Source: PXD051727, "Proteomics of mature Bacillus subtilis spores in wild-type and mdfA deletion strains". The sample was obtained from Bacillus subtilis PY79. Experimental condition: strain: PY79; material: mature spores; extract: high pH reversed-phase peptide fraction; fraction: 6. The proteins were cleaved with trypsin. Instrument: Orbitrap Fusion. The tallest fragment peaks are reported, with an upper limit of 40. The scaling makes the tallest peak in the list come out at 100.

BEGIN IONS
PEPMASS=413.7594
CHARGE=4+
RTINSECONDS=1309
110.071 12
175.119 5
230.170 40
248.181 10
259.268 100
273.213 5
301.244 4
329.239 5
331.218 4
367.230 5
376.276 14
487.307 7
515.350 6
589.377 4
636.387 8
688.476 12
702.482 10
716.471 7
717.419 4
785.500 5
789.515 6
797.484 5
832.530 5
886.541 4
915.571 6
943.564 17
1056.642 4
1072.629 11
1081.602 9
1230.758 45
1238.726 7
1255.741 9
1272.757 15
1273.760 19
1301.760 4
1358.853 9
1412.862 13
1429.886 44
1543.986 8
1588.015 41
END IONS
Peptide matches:
1) (+229.16)-EK(+229.16)M(+15.99)SGIRK(+229.16) [90%]
Monoisotopic mass: 1651.0059 Da
Precursor error: +1.5 ppm
Share of listed intensity explained: 23%
Cleavages seen: 4 of 7
Taxon: Bacillus subtilis
Assigned peaks:
230.17: intact tag
331.22: a1
376.28: y1
515.35: y2-17
688.48: a2
702.48: y4
716.47: b2
789.52: y5
886.54: b4-64
943.56: b5-64
1056.64: b6-64